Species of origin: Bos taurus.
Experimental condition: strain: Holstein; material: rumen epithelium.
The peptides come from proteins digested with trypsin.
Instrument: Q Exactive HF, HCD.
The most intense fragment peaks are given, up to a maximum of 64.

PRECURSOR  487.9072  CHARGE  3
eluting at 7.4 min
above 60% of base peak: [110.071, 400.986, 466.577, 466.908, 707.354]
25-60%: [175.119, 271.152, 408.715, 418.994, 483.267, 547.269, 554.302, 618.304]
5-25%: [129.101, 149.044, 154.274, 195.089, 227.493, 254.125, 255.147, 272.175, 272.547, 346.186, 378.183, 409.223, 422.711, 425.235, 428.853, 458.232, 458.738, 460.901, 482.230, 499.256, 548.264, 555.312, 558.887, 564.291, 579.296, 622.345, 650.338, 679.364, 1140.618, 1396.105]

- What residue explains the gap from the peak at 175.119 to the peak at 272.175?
  The residue matching the gap of 97.056 is proline (P), residue mass 97.053.

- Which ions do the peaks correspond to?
  * 175.119 = y_1 +R
* 272.175 = y_2 +P
* 547.269 = y_4 +QM[+15.9949]
* 618.304 = y_5 +A
* 378.183 = y_6^2 +H
* 271.152 = b_2 +NR
* 579.296 = b_6
* 650.338 = b_7 +A
* 707.354 = b_8 +G
* 422.711 = b_9^2 +H
* 458.232 = b_10^2 +A
* 255.147 = y_2-17
* 483.267 = y_4-64
* 554.302 = y_5-64
* 346.186 = y_6-64^2
* 254.125 = b_2-17
* 622.345 = a_7
* 679.364 = a_8
* 466.577 = prec-64^3
* 482.230 = prec-17^3
* 110.071 = immonium H
* 458.738 = b_10^2 M+1
* 466.908 = prec-64^3 M+1

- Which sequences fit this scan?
  NRPGPGAGHAQM[+15.9949]PR, probability 99%